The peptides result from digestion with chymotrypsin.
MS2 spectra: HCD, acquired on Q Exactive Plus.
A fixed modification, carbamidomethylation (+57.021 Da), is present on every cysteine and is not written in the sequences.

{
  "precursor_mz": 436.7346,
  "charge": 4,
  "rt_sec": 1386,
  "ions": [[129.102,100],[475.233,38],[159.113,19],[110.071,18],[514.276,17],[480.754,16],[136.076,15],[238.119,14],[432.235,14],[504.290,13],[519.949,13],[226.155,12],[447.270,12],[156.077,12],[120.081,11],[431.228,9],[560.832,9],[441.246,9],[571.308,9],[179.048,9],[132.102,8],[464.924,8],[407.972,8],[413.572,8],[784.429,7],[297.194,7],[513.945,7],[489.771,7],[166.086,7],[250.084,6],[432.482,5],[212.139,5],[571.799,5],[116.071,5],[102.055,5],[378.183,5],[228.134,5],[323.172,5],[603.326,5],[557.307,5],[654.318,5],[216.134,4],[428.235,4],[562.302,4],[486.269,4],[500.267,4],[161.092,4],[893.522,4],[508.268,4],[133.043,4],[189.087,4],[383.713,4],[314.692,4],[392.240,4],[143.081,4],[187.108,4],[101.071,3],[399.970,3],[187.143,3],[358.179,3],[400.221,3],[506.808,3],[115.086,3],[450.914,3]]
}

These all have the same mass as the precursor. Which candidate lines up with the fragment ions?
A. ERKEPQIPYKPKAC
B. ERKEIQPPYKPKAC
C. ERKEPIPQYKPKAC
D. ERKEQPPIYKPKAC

B, i.e. ERKEIQPPYKPKAC. The b and y ion matches total 9 for A, 11 for B, 8 for C and 8 for D.

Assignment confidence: high
Labelled peaks: 101.07 immonium Q | 102.06 a1 | 133.04 immonium C(cam) | 136.08 immonium Y | 179.05 y1 | 238.12 y4²⁺ | 250.08 y2 | 297.19 int(PKA) | 323.17 int(QPP) | 378.18 y3 | 383.71 b6-H2O²⁺ | 432.24 p-H2O⁴⁺ | 432.48 p-NH3⁴⁺ | 441.25 b7²⁺ | 475.23 y4 | 480.75 y8²⁺ | 486.27 int(PPYK) | 489.77 b8²⁺ | 562.30 b9-H2O²⁺ | 571.31 b9²⁺ | 603.33 y5 | 784.43 b6